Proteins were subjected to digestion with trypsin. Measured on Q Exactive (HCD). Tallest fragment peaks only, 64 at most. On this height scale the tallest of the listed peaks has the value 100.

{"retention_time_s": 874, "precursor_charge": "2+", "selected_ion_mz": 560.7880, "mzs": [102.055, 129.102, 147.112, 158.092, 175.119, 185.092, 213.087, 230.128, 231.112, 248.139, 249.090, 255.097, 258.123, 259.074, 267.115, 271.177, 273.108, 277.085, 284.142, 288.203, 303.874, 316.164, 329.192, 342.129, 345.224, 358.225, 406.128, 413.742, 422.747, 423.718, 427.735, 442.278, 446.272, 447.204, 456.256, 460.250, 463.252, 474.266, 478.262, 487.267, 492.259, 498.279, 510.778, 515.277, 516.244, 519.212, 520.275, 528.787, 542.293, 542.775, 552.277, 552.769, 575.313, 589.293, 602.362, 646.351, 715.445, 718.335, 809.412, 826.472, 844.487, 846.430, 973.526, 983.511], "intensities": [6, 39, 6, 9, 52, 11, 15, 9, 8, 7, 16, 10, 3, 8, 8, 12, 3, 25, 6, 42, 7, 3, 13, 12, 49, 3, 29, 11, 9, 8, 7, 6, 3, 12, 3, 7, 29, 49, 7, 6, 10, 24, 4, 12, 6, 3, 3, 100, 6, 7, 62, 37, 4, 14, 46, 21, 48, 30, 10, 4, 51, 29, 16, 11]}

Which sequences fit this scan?
M[+15.9949]EELKEGLR, 0.99

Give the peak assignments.
immonium E = 102.055 | y(1)-NH3 = 158.092 | y(1) = 175.119 | b(2)-CH4SO = 213.087 | a(2) = 249.090 | b(2)-H2O = 259.074 | y(2)-NH3 = 271.177 | b(2) = 277.085 | y(2) = 288.203 | b(3)-CH4SO = 342.129 | y(3) = 345.224 | y(6)^2 = 358.225 | b(3) = 406.128 | y(7)-H2O^2 = 413.742 | y(7)^2 = 422.747 | y(4)-H2O = 456.256 | y(4) = 474.266 | y(8)-H2O^2 = 478.262 | y(8)^2 = 487.267 | b(4) = 519.212 | prec-CH4SO^2 = 528.787 | prec-NH3^2 = 552.277 | y(5) = 602.362 | y(6) = 715.445 | y(7)-H2O = 826.472 | y(7) = 844.487 | y(8) = 973.526
Likely co-fragmented peptide: QFKEEDGLR, charge 2, m/z 561.28; its peaks: y(4) = 460.250 | y(5) = 589.293 | y(6) = 718.335 | y(7) = 846.430